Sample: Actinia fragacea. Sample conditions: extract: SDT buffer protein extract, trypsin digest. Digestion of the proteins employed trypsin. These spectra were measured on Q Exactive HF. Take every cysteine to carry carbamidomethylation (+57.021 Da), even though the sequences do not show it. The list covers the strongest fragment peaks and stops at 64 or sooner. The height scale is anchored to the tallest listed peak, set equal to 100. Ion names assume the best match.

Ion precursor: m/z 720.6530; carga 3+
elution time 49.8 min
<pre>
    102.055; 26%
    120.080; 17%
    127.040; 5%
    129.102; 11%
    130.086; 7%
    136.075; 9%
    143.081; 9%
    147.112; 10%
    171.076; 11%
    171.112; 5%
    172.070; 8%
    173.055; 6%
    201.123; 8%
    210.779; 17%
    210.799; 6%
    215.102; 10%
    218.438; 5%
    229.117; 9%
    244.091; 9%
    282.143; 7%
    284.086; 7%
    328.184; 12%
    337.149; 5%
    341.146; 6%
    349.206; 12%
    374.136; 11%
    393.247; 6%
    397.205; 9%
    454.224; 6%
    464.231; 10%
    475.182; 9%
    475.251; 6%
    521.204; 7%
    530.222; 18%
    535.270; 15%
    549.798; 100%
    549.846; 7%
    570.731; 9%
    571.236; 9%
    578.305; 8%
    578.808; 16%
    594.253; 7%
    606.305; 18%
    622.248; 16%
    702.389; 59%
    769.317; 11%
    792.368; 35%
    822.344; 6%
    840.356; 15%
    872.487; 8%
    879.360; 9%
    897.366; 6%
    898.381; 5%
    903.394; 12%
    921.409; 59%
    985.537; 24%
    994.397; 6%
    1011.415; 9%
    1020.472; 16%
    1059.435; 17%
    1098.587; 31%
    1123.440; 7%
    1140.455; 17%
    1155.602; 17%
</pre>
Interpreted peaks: y1 147.112, y3 349.206, y4 464.231, y5 535.270, y6 606.305, y8 792.368, y9 921.409, y10 1020.472, b4 475.182, b5 622.248, b6 769.317, b7 840.356, b8 897.366, b9 1011.415, b10 1140.455, y1-H2O 129.102, y1-NH3 130.086, y9-H2O 903.394, b3-CH4SO 282.143, b7-H2O 822.344, b8-H2O 879.360, b9-NH3 994.397, b10-NH3 1123.440, a2 171.112, a5 594.253, int PM[Oxidation]E 374.136, int PM[Oxidation]EF 521.204, E immonium 102.055, F immonium 120.080
Top candidate: TPM[Oxidation]EFFAGNEVEADAADTTK (98%)
Mass error: +0.3 ppm
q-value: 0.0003
Residues the ladder does not order: T1-E4, A13-D14